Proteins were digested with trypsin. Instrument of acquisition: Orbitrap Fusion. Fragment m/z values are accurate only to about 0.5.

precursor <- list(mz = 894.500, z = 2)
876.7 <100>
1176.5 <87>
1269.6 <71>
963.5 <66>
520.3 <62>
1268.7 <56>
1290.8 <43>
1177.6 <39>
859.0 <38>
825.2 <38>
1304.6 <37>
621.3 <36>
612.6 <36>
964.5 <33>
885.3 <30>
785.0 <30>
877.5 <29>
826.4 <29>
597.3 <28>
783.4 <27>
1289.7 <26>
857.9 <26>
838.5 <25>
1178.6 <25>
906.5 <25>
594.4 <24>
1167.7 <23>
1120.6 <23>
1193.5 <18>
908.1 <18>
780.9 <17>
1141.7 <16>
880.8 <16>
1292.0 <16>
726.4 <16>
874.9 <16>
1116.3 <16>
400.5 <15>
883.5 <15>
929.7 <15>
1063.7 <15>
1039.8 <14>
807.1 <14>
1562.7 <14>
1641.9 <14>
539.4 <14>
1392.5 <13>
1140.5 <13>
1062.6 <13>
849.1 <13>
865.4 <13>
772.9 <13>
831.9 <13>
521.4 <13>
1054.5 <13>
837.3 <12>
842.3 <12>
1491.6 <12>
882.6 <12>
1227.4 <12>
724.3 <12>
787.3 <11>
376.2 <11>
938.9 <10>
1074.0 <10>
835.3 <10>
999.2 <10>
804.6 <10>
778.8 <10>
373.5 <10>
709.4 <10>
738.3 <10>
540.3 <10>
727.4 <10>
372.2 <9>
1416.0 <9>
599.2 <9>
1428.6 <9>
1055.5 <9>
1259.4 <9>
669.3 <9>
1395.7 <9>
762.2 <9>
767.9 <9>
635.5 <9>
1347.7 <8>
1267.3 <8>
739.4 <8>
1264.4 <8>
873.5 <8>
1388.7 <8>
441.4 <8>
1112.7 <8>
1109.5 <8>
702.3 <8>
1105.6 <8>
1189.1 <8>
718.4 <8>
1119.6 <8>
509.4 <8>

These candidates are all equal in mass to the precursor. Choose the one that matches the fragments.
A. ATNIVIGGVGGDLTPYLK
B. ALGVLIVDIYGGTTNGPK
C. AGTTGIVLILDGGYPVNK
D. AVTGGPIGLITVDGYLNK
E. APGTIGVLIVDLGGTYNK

A.

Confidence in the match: secure
What each peak is: 372.2 [a(4)] | 520.3 [y(4)] | 521.4 [y(4) M+1] | 594.4 [b(6)-18] | 621.3 [y(5)] | 669.3 [b(7)] | 709.4 [b(8)-17] | 726.4 [b(8)] | 727.4 [b(8) M+1] | 859.0 [y(17)^2] | 882.6 [b(10)] | 906.5 [y(8)] | 963.5 [y(9)] | 964.5 [y(9) M+1] | 1054.5 [b(12)] | 1055.5 [b(12) M+1] | 1062.6 [y(10)] | 1119.6 [y(11)] | 1167.7 [b(13)] | 1176.5 [y(12)] | 1177.6 [y(12) M+1] | 1268.7 [b(14)] | 1289.7 [y(13)] | 1347.7 [b(15)-18] | 1388.7 [y(14)] | 1641.9 [b(17)]